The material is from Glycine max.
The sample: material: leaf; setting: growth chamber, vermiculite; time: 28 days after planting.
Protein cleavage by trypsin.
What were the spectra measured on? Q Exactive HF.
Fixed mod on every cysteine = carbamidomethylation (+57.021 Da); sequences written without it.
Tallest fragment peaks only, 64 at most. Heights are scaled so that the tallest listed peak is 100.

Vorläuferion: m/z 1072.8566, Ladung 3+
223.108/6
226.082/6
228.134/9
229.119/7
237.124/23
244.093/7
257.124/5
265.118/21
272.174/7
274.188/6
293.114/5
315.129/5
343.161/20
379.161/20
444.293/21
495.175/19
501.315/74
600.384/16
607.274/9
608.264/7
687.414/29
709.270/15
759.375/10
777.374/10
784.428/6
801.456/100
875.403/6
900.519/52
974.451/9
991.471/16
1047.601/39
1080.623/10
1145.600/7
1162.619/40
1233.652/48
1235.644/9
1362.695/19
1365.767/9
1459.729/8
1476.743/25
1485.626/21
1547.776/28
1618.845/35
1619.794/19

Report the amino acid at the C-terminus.
Arginine, symbol R.

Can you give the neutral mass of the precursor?
3215.548 Da, from (m/z − 1.00728) × 3.

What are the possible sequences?
TYNLDGIDVSYEDIAANEADFVNSVGGLVR (90%)

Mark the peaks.
internal NE-H2O	226.082
internal NL	228.134
internal LD	229.119
a2	237.124
internal NE	244.093
internal AAN	257.124
b2	265.118
y2	274.188
internal YE	293.114
internal ANE	315.129
internal NLD	343.161
b3	379.161
y4	444.293
internal SYED	495.175
y5	501.315
y6	600.384
b5	607.274
y7	687.414
b7-H2O	759.375
b7	777.374
y8-NH3	784.428
y8	801.456
y9	900.519
b9-NH3	974.451
b9	991.471
y10	1047.601
y11-NH3	1145.600
y11	1162.619
y12	1233.652
y13	1362.695
y14-NH3	1459.729
y14	1476.743
b13	1485.626
y15	1547.776
y16	1618.845

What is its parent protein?
RuBisCO-associated protein (P39657), residues 117 to 146.

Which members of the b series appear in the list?
b2, b3, b5, b7, b9 and b13.